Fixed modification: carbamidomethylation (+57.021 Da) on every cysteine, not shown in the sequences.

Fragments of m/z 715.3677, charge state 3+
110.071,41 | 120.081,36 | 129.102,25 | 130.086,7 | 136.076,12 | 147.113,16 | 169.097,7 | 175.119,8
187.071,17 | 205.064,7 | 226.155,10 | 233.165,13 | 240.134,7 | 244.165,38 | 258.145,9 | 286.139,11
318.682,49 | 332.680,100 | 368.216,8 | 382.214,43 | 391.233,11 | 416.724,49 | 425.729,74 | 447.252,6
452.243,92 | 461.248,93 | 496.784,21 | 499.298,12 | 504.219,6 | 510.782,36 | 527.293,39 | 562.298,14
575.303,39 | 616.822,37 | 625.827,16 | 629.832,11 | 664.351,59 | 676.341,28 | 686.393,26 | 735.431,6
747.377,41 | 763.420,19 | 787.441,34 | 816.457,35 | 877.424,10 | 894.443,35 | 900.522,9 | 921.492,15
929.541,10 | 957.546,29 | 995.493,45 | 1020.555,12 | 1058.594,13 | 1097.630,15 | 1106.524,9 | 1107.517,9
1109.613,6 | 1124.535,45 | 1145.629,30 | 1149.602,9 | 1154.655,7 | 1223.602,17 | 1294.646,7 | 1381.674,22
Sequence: REQLHVSAVETFANGNFPK (confidence 99%)
Modified residues: none
Chemical formula: C95H146N28O29
Calculated monoisotopic mass: 2143.0811 Da
Intensity explained: 75%
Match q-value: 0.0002
From protein: Tetratricopeptide repeat protein 38 (TTC38, Q5R3I4)
Residues: 108-126
Organism: Homo sapiens
Peak labels:
- imm. H, 110.071
- imm. F, 120.081
- y1-H2O, 129.102
- y1-NH3, 130.086
- y1, 147.113
- y2-H2O, 226.155
- int(VSA-H2O), 240.134
- y2, 244.165
- int(VSA), 258.145
- b5(2+), 332.680
- b6(2+), 382.214
- y3, 391.233
- b7-H2O(2+), 416.724
- b7(2+), 425.729
- b8-H2O(2+), 452.243
- b8(2+), 461.248
- a4, 499.298
- b9(2+), 510.782
- b4, 527.293
- y5, 562.298
- b10(2+), 575.303
- b11-H2O(2+), 616.822
- b11(2+), 625.827
- b5, 664.351
- y6, 676.341
- y7, 747.377
- b6, 763.420
- y8, 894.443
- b8, 921.492
- y9, 995.493
- b9, 1020.555
- y10-H2O, 1106.524
- y10-NH3, 1107.517
- y10, 1124.535
- b10, 1149.602
- y11, 1223.602
- y12, 1294.646
- y13, 1381.674
Probably co-isolated: DAVSTGLTGAVNVAR (2+), giving y1 175.119, b2 187.071, b3 286.139, y7 686.393, y8 787.441, y9 900.522, y10 957.546, y11 1058.594, y12 1145.629

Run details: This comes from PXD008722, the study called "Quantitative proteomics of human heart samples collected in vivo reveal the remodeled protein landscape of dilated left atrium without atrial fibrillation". The sample was obtained from Homo sapiens. Conditions of this sample: material: right atrium biopsy; clinical group: mitral valve regurgitation; fraction: 1. Proteolytic enzyme: trypsin. Instrument: Q Exactive (fragmentation by HCD).